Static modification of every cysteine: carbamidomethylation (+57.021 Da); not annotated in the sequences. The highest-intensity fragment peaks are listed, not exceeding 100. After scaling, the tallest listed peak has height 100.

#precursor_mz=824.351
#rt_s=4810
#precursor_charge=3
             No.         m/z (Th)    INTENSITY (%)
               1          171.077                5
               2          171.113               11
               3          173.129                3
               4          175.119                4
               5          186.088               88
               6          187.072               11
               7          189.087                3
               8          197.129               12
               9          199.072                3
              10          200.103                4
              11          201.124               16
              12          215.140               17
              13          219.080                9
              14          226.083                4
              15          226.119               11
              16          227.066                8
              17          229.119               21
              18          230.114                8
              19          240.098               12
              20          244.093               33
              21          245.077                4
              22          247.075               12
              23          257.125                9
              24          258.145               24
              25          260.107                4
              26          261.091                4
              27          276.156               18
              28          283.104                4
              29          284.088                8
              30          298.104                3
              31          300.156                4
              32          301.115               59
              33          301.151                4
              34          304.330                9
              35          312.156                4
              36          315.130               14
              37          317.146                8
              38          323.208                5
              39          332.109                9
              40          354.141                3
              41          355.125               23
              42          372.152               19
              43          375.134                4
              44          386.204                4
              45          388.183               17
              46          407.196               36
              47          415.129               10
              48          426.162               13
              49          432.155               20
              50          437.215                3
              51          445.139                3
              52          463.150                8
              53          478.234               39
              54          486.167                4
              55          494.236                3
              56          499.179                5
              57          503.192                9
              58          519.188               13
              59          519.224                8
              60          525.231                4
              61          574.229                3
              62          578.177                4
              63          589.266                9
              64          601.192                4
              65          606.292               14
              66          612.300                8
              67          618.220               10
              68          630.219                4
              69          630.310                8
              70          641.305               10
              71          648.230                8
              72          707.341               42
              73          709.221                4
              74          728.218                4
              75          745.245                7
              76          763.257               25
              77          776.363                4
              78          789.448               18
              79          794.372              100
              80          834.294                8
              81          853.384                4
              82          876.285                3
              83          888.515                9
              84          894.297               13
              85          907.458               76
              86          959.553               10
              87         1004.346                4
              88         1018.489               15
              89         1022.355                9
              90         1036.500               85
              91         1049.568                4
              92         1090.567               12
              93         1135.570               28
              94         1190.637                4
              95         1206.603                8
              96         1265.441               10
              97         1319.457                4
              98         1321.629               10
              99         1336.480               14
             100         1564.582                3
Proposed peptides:
1. NADMSEDMQQDAVEISTQAMEK (confident)
PTMs: none; Share of listed intensity explained: 79%
Fragment ions: {"171.08": "internal ST-H2O", "171.11": "internal AV", "173.13": "internal IS-CO", "186.09": "b2", "187.07": "internal AD", "189.09": "internal ST", "200.10": "internal QA", "201.12": "internal IS", "219.08": "internal MS", "227.07": "internal ED-H2O", "229.12": "internal VE", "230.11": "internal TQ", "244.09": "internal QD", "245.08": "internal ED", "247.08": "internal DM", "257.13": "internal QQ", "258.15": "y2-H2O", "260.11": "internal MQ", "261.09": "internal ME", "276.16": "y2", "283.10": "b3-H2O", "284.09": "b3-NH3", "300.16": "internal AVE", "301.12": "b3", "301.15": "internal TQA", "315.13": "internal QDA", "317.15": "internal STQ", "332.11": "internal SED", "372.15": "internal QQD", "375.13": "internal DMQ", "388.18": "internal STQA", "407.20": "y3", "415.13": "b4-NH3", "432.16": "b4", "463.15": "internal DMSE", "478.23": "y4", "503.19": "internal DMQQ", "519.19": "b5", "589.27": "y5-NH3", "606.29": "y5", "630.22": "b6-H2O", "648.23": "b6", "707.34": "y6", "745.25": "b7-H2O", "763.26": "b7", "776.36": "y7-H2O", "794.37": "y7", "876.29": "b8-H2O", "894.30": "b8", "907.46": "y8", "1004.35": "b9-H2O", "1018.49": "y9-H2O", "1022.36": "b9", "1036.50": "y9", "1135.57": "y10", "1206.60": "y11", "1265.44": "b11", "1319.46": "b12-NH3", "1321.63": "y12", "1336.48": "b12", "1564.58": "b14"}

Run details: Digestion protease: trypsin. Measured on Q Exactive.